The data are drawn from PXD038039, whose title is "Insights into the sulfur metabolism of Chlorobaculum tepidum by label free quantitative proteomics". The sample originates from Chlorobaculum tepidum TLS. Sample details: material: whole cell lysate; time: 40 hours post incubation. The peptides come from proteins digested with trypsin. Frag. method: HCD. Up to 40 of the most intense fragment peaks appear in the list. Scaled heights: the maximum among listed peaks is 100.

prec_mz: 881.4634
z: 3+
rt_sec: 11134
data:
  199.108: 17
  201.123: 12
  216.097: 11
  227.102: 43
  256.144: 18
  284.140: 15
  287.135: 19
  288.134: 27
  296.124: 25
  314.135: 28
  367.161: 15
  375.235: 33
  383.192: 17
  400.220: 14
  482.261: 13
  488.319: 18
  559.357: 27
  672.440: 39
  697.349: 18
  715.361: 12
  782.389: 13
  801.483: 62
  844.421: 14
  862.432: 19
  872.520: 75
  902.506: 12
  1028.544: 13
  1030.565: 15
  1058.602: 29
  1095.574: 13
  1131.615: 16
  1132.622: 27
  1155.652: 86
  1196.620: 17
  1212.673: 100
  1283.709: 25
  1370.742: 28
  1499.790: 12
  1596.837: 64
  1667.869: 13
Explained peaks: y11 (1212.673); y10 (1155.652); y8 (872.520); y15 (1596.837); y7 (801.483); internal PE (227.102); y6 (672.440); y3 (375.235); y9 (1058.602); y13 (1370.742); internal PES (314.135); y5 (559.357); internal PES-H2O (296.124); y12 (1283.709); b8 (862.432); b3 (287.135); b7-H2O (697.349); y4 (488.319); internal PW-CO (256.144); b4-NH3 (383.192); internal PE-CO (199.108); internal PW (284.140); b4 (400.220); b8-H2O (844.421); b10-H2O (1028.544); b5-NH3 (482.261); y16 (1667.869); y14 (1499.790); b7 (715.361); internal IS (201.123); b2 (216.097)
Likeliest peptide: QSALVSEFIAPESAGPWAELAISLR
Estimated probability: 99%
Elemental formula: C120H188N30O37; Calculated monoisotopic mass: 2641.3752 Da; Share of listed intensity explained: 86%; Backbone bonds with an ion: 19 of 24; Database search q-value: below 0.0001; Protein match: Fumarylacetoacetate hydrolase family protein (CT1043, Q8KDK4)